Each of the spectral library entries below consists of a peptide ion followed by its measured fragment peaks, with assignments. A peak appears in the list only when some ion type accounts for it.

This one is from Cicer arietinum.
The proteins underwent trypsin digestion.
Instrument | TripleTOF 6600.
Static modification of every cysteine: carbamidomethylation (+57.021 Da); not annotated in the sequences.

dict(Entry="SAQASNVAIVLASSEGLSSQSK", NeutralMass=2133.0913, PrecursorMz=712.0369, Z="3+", peak_list=[(1009.50,100,"y10+"),(1193.59,78,"y12+"),(835.42,67,"y8+"),(1080.53,67,"y11+"),(449.24,59,"y4+"),(536.27,44,"y5+"),(842.44,44,"b9+"),(234.14,33,"y2+"),(706.38,33,"y7+"),(941.50,33,"b10+"),(1292.69,24,"y13+"),(159.08,22,"b2+"),(213.16,22,"IV internal"),(358.17,22,"b4+"),(542.21,22,"b6-NH3+"),(922.46,22,"y9+")])
Assignment confidence: firm

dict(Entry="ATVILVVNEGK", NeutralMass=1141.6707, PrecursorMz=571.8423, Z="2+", peak_list=[(758.44,100,"y7+"),(254.15,77,"b3-H2O+"),(645.35,71,"y6+"),(871.52,69,"y8+"),(546.29,38,"y5+"),(447.22,28,"y4+"),(272.16,24,"b3+"),(970.60,22,"y9+"),(173.09,15,"b2+"),(385.24,14,"b4+"),(204.13,13,"y2+"),(213.16,13,"VI internal"),(333.18,11,"y3+"),(227.18,11,"IL internal"),(498.33,9,"b5+"),(145.10,6,"a2+"),(430.20,6,"y4-NH3+"),(741.40,6,"y7-NH3+"),(740.44,4,"y7-H2O+")])
Assignment confidence: firm

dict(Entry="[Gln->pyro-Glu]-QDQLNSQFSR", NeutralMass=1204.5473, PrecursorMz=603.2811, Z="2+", peak_list=[(355.13,100,"b3+"),(738.36,91,"y6+"),(721.32,70,"y6-NH3+"),(624.31,67,"y5+"),(262.15,35,"y2+"),(409.22,31,"y3+"),(175.12,17,"y1+"),(227.06,17,"b2+"),(338.10,17,"b3-NH3+"),(537.28,17,"y4+"),(669.28,17,"b6+"),(834.42,17,"y7-NH3+"),(327.14,13,"a3+"),(607.29,13,"y5-NH3+"),(720.34,13,"y6-H2O+"),(244.09,9,"DQ internal")])
Assignment confidence: firm

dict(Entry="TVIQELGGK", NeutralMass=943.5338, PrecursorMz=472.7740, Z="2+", peak_list=[(744.43,100,"y7+"),(173.13,71,"a2+"),(201.12,33,"b2+"),(631.34,24,"y6+"),(614.32,15,"y6-NH3+"),(374.24,10,"y4+"),(503.28,8,"y5+"),(147.11,7,"y1+"),(261.15,5,"y3+"),(129.10,5,"y1-H2O+"),(314.21,5,"b3+"),(843.50,4,"y8+"),(485.28,3,"y5-H2O+"),(613.33,3,"y6-H2O+"),(727.40,2,"y7-NH3+"),(726.42,1,"y7-H2O+")])
Assignment confidence: firm

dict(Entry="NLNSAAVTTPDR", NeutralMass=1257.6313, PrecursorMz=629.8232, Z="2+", peak_list=[(200.14,100,"a2+"),(759.40,92,"y7+"),(830.44,92,"y8+"),(917.47,92,"y9+"),(1031.52,83,"y10+"),(228.14,64,"b2+"),(589.29,50,"y5+"),(370.18,33,"y3-NH3+"),(488.24,33,"y4+"),(688.35,33,"y6+"),(1258.64,31,"precursor+"),(325.15,17,"b3-NH3+"),(429.21,17,"b4+"),(1014.50,17,"y10-NH3+"),(554.26,8,"b6-NH3+"),(1084.51,7,"b11+")])
Assignment confidence: firm